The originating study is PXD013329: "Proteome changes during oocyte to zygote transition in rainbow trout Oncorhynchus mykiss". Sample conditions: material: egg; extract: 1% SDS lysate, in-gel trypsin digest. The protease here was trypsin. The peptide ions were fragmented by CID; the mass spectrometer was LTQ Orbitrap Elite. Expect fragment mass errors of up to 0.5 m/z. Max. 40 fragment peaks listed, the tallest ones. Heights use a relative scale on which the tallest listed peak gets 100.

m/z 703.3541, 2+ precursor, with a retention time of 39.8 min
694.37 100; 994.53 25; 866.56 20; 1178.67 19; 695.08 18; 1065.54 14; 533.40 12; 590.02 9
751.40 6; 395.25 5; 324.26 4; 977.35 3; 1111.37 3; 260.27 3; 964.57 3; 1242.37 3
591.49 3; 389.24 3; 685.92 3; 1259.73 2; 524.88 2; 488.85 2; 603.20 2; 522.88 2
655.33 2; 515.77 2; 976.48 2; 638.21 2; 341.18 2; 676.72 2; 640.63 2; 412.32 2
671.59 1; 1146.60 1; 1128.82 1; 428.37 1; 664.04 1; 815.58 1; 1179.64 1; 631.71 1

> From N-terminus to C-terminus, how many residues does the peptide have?
12 residues.

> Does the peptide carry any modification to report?
Yes. On the peptide: carbamidomethylation on C7.

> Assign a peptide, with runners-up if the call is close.
QVLAQDC[+57.0215]TTELK
Estimated probability: 99%
Alternative assignments: none found

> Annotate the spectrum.
260.27	y2
389.24	y3
591.49	y5
751.40	y6
866.56	y7
994.53	y8
1065.54	y9
533.40	y9 2+
1178.67	y10
590.02	y10 2+
655.33	b6
1146.60	b10
977.35	y8-NH3
488.85	y8-H2O 2+
324.26	b3-NH3
395.25	b4-NH3
694.37	p-H2O 2+
1179.64	y10 isotope

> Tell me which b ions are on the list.
b6 and b10.

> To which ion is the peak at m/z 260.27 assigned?
Assignment for m/z 260.27: y2, i.e. the last 2 residues (LK), charge 1+.